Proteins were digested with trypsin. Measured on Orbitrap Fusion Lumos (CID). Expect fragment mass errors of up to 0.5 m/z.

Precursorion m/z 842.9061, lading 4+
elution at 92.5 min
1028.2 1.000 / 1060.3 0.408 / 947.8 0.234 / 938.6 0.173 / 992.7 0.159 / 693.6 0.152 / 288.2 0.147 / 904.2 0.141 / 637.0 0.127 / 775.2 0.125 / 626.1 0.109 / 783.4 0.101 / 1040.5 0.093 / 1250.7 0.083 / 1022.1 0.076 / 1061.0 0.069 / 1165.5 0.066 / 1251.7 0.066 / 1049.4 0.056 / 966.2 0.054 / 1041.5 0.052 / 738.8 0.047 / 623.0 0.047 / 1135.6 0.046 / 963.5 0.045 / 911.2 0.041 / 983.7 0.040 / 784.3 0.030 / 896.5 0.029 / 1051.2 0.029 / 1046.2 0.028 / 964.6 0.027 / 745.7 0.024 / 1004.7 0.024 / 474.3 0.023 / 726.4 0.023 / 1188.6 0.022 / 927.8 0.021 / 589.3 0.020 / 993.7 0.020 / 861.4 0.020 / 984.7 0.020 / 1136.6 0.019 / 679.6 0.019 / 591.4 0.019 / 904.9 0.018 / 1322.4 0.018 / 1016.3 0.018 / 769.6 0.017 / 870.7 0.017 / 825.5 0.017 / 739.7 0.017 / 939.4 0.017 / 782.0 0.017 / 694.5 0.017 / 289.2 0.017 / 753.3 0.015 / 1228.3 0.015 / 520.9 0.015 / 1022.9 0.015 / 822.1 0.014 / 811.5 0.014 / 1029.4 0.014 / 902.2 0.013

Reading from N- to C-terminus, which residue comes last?
Arginine, i.e. R.

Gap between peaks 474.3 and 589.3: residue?
It works out to 115.0, which fits aspartate (D) (residue mass 115.0).

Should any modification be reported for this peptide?
Yes, the following: a TMT 6/10/11-plex tag on the N-terminus and carbamidomethylation on C8.

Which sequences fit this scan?
- [TMT6plex]-TSNLSENC[Carbamidomethyl]HLYEESPQPIGSLGHDADLR (high, 99%)

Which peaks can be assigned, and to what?
288.2: y2; 474.3: y4; 589.3: y5; 626.1: y12 2+; 637.0: b9 2+; 693.6: b10 2+; 726.4: y6; 775.2: b11 2+; 783.4: y7; 784.3: y7 isotope; 896.5: y8; 904.2: b13 2+; 911.2: y17 2+; 938.6: b14-H2O 2+; 947.8: b14 2+; 992.7: y18 2+; 1028.2: b26 3+; 1040.5: y10; 1041.5: y10 isotope; 1060.3: b16 2+; 1188.6: y21-H2O 2+; 1250.7: y12; 1251.7: y12 isotope

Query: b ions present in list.
b9, b10, b11, b13, b14, b16 and b26.

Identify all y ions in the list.
y2, y4, y5, y6, y7, y8, y10, y12, y17 and y18.

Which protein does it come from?
Protein TASOR (TASOR, Q9UK61), residues 727 to 754.

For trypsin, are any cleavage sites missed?
None present.